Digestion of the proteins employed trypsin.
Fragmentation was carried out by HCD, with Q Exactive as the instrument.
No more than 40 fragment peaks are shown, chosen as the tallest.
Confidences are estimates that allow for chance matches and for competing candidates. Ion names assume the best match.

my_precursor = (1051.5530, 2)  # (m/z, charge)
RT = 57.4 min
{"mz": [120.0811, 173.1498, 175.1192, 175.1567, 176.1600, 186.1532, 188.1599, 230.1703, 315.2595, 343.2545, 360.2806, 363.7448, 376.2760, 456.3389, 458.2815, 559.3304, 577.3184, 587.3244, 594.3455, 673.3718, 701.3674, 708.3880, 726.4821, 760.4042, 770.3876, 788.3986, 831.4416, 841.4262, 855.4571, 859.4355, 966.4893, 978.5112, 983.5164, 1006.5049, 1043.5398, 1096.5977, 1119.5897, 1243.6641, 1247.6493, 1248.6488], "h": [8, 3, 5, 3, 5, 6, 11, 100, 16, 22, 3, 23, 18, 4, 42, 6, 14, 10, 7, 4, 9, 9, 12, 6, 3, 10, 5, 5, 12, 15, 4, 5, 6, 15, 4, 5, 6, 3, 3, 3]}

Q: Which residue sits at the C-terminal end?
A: K, lysine.

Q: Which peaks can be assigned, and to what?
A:
- 376.2760: y1 +K[+229.1629]
- 594.3455: y2 +W[+31.9898]
- 708.3880: y3 +N
- 855.4571: y4 +F
- 983.5164: y5 +Q
- 1096.5977: y6 +L
- 1243.6641: y7 +F
- 343.2545: b1 +[+229.1629]-L
- 458.2815: b2 +D
- 587.3244: b3 +E
- 701.3674: b4 +N
- 788.3986: b5 +S
- 859.4355: b6 +A
- 1006.5049: b7 +F
- 1119.5897: b8 +L
- 1247.6493: b9 +Q
- 577.3184: y2-NH3
- 966.4893: y5-NH3
- 770.3876: b5-H2O
- 841.4262: b6-H2O
- 315.2595: a1
- 559.3304: a3
- 673.3718: a4
- 760.4042: a5
- 831.4416: a6
- 978.5112: a7
- 120.0811: immonium F
- 230.1703: tag ion
- 1248.6488: b9 iso1

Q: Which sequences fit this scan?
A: [+229.1629]-LDENSAFLQFNW[+31.9898]K[+229.1629]
Probability correct: 90%
Runners-up: n/a